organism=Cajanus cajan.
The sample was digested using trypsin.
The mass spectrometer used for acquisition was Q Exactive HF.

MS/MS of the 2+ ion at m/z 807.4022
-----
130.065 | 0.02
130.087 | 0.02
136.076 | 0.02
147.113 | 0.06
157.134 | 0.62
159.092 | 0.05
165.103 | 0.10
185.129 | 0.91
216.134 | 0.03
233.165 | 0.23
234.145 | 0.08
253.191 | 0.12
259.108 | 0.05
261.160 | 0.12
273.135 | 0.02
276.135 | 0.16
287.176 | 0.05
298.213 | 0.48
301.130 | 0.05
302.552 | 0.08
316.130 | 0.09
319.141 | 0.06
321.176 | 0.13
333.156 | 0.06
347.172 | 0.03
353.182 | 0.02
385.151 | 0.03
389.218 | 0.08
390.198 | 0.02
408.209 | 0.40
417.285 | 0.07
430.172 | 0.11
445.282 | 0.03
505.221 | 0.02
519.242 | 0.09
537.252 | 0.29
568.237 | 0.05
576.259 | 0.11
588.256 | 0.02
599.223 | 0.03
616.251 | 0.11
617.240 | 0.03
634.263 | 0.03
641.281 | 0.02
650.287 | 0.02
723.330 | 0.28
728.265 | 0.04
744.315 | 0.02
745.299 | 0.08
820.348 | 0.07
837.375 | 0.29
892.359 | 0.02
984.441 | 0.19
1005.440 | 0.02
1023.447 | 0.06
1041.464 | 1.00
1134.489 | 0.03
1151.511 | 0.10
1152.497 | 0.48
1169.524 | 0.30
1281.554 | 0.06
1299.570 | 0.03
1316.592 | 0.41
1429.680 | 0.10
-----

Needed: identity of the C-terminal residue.
Lysine, written K.

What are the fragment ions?
147.113 [y1], 234.145 [y2], 321.176 [y3], 408.209 [y4], 537.252 [y5], 723.330 [y6], 837.375 [y7], 984.441 [y8], 1041.464 [y9], 1169.524 [y10], 1316.592 [y11], 1429.680 [y12], 185.129 [b2], 298.213 [b3], 445.282 [b4], 130.087 [y1-NH3], 216.134 [y2-H2O], 390.198 [y4-H2O], 519.242 [y5-H2O], 820.348 [y7-NH3], 1023.447 [y9-H2O], 1151.511 [y10-H2O], 1152.497 [y10-NH3], 576.259 [y10-H2O++], 1299.570 [y11-NH3], 650.287 [y11-NH3++], 157.134 [a2], 417.285 [a4], 233.165 [int(LF-CO)], 261.160 [int(LF)], 273.135 [int(NW-CO)], 276.135 [int(FQ)], 301.130 [int(NW)], 316.130 [int(WE)], 319.141 [int(GFN)], 333.156 [int(FQG)], 389.218 [int(LFQ)], 430.172 [int(NWE)], 505.221 [int(GFNW)], 159.092 [Imm-W]

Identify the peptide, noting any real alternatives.
ALLFQGFNWESSSK - firm

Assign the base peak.
mz=1041.464; ion=y9; description=the last 9 residues (GFNWESSSK), charge 1+